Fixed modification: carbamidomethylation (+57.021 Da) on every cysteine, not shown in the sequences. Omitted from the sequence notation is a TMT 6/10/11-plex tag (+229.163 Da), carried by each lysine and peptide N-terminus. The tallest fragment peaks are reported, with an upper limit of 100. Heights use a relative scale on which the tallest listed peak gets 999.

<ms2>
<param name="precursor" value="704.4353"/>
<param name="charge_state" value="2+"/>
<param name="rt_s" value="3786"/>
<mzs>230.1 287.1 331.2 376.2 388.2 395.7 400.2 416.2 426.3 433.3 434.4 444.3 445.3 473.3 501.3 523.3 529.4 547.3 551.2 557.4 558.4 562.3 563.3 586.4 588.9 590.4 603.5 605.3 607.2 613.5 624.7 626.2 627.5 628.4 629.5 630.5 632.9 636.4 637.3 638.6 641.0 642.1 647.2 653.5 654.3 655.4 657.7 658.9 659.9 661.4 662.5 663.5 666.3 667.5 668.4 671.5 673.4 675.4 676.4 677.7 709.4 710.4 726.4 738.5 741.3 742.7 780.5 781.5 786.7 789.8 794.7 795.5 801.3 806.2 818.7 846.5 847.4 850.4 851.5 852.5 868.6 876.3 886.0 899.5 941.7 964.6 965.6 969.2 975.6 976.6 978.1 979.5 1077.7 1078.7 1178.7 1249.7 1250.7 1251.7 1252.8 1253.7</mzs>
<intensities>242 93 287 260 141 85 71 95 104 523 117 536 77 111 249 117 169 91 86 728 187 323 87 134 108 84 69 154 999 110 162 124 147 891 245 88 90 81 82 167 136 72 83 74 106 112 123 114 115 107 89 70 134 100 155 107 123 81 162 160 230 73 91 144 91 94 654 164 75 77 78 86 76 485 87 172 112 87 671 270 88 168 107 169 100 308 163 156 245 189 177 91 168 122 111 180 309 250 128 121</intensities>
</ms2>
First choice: TLLAAFEGK (secure, 99%)
Modified residues: only the fixed ones
Elemental formula: C60[13C]8H112N12[15N]2O17
Calculated monoisotopic mass: 1406.8539 Da
Precursor error: +1.5 ppm
Protein match: Non-specific serine/threonine protein kinase (PCAL00307_LOCUS6611, A0A7S3ZR10)
Location: 969-977
Protein's organism: Pelagomonas calceolata
Precursor neutral mass: 1406.856 Da
Annotated peaks: 331.2 b1, 376.2 y1, 416.2 a2 or y2-NH3, 426.3 b2-H2O or y6^2+, 433.3 y2, 434.4 y2 isotope, 444.3 b2, 445.3 b2 isotope, 529.4 a3, 557.4 b3, 558.4 b3 isotope, 562.3 y3, 563.3 y3 isotope, 628.4 b4, 629.5 b4 isotope, 709.4 y4, 710.4 y4 isotope, 780.5 y5, 781.5 y5 isotope, 846.5 b6, 847.4 b6 isotope, 851.5 y6, 852.5 y6 isotope, 964.6 y7, 965.6 y7 isotope, 975.6 b7, 976.6 b7 isotope, 1077.7 y8, 1078.7 y8 isotope

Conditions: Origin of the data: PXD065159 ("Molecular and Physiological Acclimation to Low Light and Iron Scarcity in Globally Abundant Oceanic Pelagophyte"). Organism: Pelagomonas calceolata. Proteolysis: trypsin. The instrument in this experiment was LTQ Orbitrap Velos; ions were fragmented by CID. Fragment m/z values are accurate only to about 0.5.